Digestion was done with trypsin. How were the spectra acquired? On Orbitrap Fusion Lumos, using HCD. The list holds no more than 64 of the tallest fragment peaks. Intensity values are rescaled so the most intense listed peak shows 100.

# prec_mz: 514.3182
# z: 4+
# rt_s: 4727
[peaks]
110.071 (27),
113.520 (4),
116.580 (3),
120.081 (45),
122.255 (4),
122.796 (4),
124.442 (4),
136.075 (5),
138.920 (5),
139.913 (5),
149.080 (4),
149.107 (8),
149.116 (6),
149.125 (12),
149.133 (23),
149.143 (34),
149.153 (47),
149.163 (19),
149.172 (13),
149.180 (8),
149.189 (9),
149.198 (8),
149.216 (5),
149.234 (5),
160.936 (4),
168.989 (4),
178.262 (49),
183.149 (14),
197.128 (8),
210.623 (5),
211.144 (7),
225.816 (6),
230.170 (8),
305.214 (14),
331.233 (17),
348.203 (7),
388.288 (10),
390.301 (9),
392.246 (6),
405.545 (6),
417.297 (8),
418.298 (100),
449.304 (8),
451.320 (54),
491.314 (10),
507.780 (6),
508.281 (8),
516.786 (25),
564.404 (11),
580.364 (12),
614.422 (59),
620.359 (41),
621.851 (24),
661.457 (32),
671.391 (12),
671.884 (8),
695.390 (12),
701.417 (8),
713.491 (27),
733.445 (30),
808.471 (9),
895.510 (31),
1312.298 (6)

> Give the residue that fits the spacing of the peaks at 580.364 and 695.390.
They sit 115.026 apart, and that matches aspartate (D) (residue mass 115.027).

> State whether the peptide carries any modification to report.
Yes, a TMTpro tag on the N-terminus and a TMTpro tag on K13.

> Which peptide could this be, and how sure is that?
[TMTpro]-LPVVVPLHSLDEK[TMTpro] - 99%

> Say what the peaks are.
ion	m/z
y1	451.32
y2	580.36
y3	695.39
y3^2+	348.20
y4	808.47
y5	895.51
y6^2+	516.79
y8^2+	621.85
y9^2+	671.39
b1	418.30
b3	614.42
b4	713.49
y6-H2O^2+	507.78
y6-NH3^2+	508.28
a1	390.30
internal PL-CO	183.15
internal PV	197.13
internal PL	211.14
H immonium	110.07
cleaved tag	305.21

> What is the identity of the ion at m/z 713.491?
The m/z 713.491 peak is b4, meaning the first 4 residues (LPVV), charge 1+.

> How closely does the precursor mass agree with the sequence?
Computed m/z 514.3181, giving +0.2 ppm error.

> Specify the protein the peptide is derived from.
ATP-dependent clpX-like chaperone, mitochondrial (Clpx, Q9JHS4), residues 501 to 513.